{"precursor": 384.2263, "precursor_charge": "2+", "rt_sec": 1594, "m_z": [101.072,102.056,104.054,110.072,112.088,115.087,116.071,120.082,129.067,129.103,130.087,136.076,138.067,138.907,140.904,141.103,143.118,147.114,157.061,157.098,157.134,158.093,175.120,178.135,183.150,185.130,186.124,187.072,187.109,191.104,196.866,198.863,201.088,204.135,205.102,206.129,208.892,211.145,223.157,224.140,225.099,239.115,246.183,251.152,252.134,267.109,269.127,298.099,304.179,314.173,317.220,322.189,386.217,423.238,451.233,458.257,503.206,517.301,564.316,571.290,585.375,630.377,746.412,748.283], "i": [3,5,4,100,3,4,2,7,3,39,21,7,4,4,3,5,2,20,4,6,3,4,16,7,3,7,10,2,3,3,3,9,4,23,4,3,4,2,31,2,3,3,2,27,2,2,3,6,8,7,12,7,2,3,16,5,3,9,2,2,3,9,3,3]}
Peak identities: 147.11 y1, 204.14 y2, 317.22 y3, 517.30 y5, 251.15 b2, 322.19 b3, 451.23 b4, 564.32 b5, 129.10 y1-H2O, 130.09 y1-NH3, 186.12 y2-H2O, 187.11 y2-NH3, 304.18 b3-H2O, 223.16 a2, 423.24 a4, 157.13 LA-CO internal, 185.13 LA internal, 201.09 AE internal, 314.17 LAE internal, 102.06 immonium E, 110.07 immonium H
Call: HLAELGK (99%)
Mods: none
Precursor error: +5.6 ppm
Matched intensity: 67%
Organism: Candida albicans

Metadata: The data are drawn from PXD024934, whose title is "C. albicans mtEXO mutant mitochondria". Species: Candida albicans. Sample conditions: material: isolated mitochondria; extract: FASP trypsin digest. The sample was digested using trypsin. Instrument: LTQ Orbitrap Elite, HCD.